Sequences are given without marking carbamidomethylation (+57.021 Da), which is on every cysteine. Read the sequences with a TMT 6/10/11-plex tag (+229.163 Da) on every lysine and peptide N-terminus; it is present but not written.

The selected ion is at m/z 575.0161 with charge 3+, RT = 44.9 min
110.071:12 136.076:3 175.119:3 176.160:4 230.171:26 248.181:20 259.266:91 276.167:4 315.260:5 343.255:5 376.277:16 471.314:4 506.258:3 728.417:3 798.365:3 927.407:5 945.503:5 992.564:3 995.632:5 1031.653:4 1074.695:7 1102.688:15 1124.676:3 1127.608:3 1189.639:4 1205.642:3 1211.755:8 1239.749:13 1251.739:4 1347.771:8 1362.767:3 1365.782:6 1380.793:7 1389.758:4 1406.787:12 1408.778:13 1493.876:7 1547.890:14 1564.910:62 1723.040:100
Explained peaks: y1 +K = 376.277, y4 +FKD = 995.632, y5 +E = 1124.676, y7 +QQ = 1380.793, b1 +L = 343.255, b2 +Q = 471.314, b4 +QE = 728.417, b7 +FKD = 1347.771, a1 = 315.260, precursor = 1723.040, tag ion = 230.171
ID: LQQEFKDK
Probability: 90%
Alternative assignments: none
Modifications: only the fixed ones; Formula: C70[13C]12H134N15[15N]3O21; Calculated monoisotopic mass: 1722.0285 Da; Error: -1.2 ppm; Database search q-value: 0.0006; Protein: Putative ATP-binding protein YdiF (ydiF, O05519); Position in protein: 126-133; Species: Bacillus subtilis

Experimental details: Sample from Bacillus subtilis PY79. Sample details: strain: PY79; material: mature spores; extract: high pH reversed-phase peptide fraction; fraction: 5. Protein cleavage by trypsin. Instrument of acquisition: Orbitrap Fusion.